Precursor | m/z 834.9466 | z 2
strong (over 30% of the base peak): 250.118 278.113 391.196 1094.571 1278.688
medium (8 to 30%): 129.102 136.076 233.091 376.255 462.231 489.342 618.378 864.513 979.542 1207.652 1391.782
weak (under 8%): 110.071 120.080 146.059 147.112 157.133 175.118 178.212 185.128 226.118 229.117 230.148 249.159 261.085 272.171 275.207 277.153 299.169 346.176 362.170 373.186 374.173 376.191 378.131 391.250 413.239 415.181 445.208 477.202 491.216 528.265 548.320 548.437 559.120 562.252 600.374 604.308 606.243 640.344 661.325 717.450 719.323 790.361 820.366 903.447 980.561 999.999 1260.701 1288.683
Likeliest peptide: NYIALDDFVEITKK - 50% or NYIALDDFVELTKK - 50%
What each peak is (top candidate): imm(F) = 120.08, y1-H2O+ = 129.10, imm(Y) = 136.08, y1+ = 147.11, internal-IA-CO = 157.13, internal-IA = 185.13, internal-LD = 229.12, internal-TK = 230.15, internal-YI-CO = 249.16, a2+ = 250.12, b2-NH3+ = 261.09, y2+ = 275.21, internal-YI = 277.15, b2+ = 278.11, internal-DFV = 362.17, b3-H2O+ = 373.19, b3-NH3+ = 374.17, y3+ = 376.26, internal-DDF = 378.13, b3+ = 391.20, internal-IALD = 413.24, internal-ALDD = 415.18, b4-NH3+ = 445.21, b4+ = 462.23, y4+ = 489.34, internal-LDDF = 491.22, y5-H2O+ = 600.37, y5+ = 618.38, y6+ = 717.45, y7+ = 864.51, y8+ = 979.54, y9+ = 1094.57, y10+ = 1207.65, y11+ = 1278.69, y12+ = 1391.78

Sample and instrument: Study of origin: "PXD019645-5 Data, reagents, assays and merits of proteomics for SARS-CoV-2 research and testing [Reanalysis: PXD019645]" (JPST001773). The proteins underwent trypsin digestion. MS instrument: Orbitrap Fusion Lumos.